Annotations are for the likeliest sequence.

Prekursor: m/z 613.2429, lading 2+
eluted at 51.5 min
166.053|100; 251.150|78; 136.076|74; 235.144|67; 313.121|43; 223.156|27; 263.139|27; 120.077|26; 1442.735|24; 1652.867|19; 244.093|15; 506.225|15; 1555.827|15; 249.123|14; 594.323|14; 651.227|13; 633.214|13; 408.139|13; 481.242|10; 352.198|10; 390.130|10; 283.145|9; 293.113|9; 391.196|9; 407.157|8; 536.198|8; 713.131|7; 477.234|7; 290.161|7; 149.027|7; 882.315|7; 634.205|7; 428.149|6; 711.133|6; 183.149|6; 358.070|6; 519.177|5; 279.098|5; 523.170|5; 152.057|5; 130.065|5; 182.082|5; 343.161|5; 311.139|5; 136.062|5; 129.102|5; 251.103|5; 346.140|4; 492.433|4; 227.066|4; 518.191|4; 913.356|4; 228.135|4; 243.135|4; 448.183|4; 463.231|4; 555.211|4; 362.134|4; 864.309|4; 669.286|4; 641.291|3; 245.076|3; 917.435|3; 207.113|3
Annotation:
* 166.053 = y1
* 313.121 = y2
* 428.149 = y3
* 263.139 = b2
* 391.196 = b3
* 506.225 = b4
* 669.286 = b5
* 913.356 = b7
* 249.123 = y2-CH4SO
* 235.144 = a2
* 641.291 = a5
* 227.066 = internal-ED-H2O
* 228.135 = internal-VQ
* 244.093 = internal-QD
* 245.076 = internal-ED
* 251.103 = internal-DY-CO
* 279.098 = internal-DY
* 293.113 = internal-YE
* 343.161 = internal-VQD
* 390.130 = internal-DYE-H2O
* 407.157 = internal-QDY
* 408.139 = internal-DYE
* 523.170 = internal-DYED
* 536.198 = internal-QDYE
* 555.211 = internal-YEDF
* 136.076 = imm Y
Sequence: YVQDYEDFM[Oxidation] (99%)
Mods: oxidation on M9 | Formula: C55H72N10O20S | Error: +5.5 ppm | Backbone bonds with an ion: 7 of 8 | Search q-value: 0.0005 | Taxon: Homo sapiens | Precursor neutral mass: 1224.471 Da | Order taken from the database: Y1-V2

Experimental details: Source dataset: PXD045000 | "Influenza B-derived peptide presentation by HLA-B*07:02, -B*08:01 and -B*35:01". Organism: Homo sapiens. Sample conditions: strain: C1R.B*35:01; material: B-lymphoblastoid cells; genotype: transfected with HLA-B*35:01; treatment: uninfected; extract: HLA class I peptides immunopurified with W6/32 antibody; fraction: pool 2. Prep note: protease digestion skipped. Source instrument: Q Exactive.